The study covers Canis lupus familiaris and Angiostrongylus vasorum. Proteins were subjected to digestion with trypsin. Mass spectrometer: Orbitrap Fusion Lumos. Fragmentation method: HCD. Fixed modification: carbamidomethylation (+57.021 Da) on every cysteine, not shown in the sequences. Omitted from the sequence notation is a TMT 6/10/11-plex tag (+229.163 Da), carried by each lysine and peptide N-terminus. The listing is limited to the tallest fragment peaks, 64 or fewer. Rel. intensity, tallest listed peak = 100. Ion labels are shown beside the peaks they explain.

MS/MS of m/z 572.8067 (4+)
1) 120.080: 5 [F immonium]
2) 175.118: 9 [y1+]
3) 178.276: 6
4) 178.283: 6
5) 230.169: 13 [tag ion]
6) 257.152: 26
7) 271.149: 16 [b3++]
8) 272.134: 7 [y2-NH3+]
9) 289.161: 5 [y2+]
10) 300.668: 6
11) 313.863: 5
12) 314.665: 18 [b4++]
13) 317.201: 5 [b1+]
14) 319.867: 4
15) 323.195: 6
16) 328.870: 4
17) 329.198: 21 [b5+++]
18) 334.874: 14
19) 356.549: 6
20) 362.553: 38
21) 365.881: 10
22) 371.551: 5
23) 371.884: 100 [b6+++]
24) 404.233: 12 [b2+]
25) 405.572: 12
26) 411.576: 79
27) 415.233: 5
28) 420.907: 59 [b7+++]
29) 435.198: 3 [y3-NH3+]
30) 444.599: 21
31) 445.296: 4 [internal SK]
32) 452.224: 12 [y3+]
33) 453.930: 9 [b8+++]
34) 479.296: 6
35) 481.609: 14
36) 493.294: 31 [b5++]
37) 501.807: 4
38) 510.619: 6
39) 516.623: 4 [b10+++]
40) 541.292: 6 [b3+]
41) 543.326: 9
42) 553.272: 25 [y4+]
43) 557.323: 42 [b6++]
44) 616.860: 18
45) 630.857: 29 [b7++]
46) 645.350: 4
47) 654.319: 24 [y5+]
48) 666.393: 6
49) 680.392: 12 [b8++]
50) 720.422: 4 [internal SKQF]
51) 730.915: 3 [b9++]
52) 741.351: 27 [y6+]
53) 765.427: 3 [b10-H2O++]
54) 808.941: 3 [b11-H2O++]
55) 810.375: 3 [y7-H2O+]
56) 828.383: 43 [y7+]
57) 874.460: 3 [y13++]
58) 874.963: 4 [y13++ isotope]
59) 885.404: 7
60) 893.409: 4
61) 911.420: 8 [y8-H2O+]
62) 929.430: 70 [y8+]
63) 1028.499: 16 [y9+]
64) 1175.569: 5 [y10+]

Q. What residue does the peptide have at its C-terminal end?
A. Arginine, symbol R.

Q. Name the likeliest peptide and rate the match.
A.
  SSHSKQFVTSSTTYNR (0.99)

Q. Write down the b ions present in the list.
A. b1, b2, b3, b4, b5, b6, b7, b8, b9 and b10.